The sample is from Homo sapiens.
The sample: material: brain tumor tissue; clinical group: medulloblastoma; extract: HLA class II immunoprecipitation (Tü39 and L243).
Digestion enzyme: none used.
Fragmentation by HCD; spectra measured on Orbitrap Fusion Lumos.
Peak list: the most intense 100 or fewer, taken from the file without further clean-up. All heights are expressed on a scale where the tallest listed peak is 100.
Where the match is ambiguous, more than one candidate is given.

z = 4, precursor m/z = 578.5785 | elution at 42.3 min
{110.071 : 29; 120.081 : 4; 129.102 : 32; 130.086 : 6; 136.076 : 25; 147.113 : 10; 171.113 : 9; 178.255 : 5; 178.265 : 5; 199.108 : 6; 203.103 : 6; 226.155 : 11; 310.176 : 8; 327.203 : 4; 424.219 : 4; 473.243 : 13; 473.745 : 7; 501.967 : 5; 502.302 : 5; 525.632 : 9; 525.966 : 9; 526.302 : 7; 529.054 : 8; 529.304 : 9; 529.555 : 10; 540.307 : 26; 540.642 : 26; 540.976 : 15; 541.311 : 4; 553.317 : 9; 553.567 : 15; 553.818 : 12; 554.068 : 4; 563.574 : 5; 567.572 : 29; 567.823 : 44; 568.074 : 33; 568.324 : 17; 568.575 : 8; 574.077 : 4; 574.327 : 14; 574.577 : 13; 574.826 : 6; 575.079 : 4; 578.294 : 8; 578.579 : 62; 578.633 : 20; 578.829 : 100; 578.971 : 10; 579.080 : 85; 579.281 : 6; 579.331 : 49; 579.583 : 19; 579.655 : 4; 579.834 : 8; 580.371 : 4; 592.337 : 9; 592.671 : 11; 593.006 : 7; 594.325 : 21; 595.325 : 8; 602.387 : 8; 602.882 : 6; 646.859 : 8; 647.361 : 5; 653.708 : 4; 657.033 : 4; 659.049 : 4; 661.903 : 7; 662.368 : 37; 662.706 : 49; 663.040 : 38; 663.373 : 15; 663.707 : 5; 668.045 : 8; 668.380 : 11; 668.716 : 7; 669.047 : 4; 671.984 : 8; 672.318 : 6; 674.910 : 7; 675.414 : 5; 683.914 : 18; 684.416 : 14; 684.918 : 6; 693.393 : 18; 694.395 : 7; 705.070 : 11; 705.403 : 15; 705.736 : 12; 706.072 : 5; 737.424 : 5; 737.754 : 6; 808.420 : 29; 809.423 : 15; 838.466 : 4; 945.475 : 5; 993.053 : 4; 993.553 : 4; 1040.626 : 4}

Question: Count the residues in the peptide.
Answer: 20 residues.

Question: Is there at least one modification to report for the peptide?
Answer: The answer is no.

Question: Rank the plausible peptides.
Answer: TPKPKRPAILTYHDVGLNYK (99%)

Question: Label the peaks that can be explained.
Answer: 147.11: y1, 310.18: y2, 424.22: y3, 594.33: y5, 693.39: y6, 808.42: y7, 945.48: y8, 473.24: y8^2+, 993.05: y17^2+, 662.37: y17^3+, 705.07: y18^3+, 529.05: y18^4+, 737.42: y19^3+, 553.32: y19^4+, 199.11: b2, 327.20: b3, 602.39: b11^2+, 683.91: b12^2+, 501.97: b13^3+, 540.31: b14^3+, 592.34: b16^3+, 668.05: b18^3+, 129.10: y1-18, 130.09: y1-17, 674.91: b12-18^2+, 171.11: a2, 574.08: parent-18^4+, 574.33: parent-17^4+, 578.58: parent^4+, 226.16: internal PK, 110.07: imm(H), 136.08: imm(Y), 473.75: y8^2+ isotope, 502.30: b13^3+ isotope, 529.30: y18^4+ isotope, 529.56: y18^4+ 2nd isotope, 540.64: b14^3+ isotope, 540.98: b14^3+ 2nd isotope, 541.31: b14^3+ 3rd isotope, 553.57: y19^4+ isotope, 553.82: y19^4+ 2nd isotope, 554.07: y19^4+ 3rd isotope, 574.58: parent-17^4+ isotope, 574.83: parent-17^4+ 2nd isotope, 575.08: parent-17^4+ 3rd isotope, 578.83: parent^4+ isotope, 579.08: parent^4+ 2nd isotope, 579.33: parent^4+ 3rd isotope, 592.67: b16^3+ isotope, 593.01: b16^3+ 2nd isotope, 595.33: y5 isotope, 662.71: y17^3+ isotope, 663.04: y17^3+ 2nd isotope, 663.37: y17^3+ 3rd isotope, 668.38: b18^3+ isotope, 668.72: b18^3+ 2nd isotope, 669.05: b18^3+ 3rd isotope, 675.41: b12-18^2+ isotope, 684.42: b12^2+ isotope, 684.92: b12^2+ 2nd isotope, 694.40: y6 isotope, 705.40: y18^3+ isotope, 705.74: y18^3+ 2nd isotope, 706.07: y18^3+ 3rd isotope, 737.75: y19^3+ isotope, 809.42: y7 isotope, 993.55: y17^2+ isotope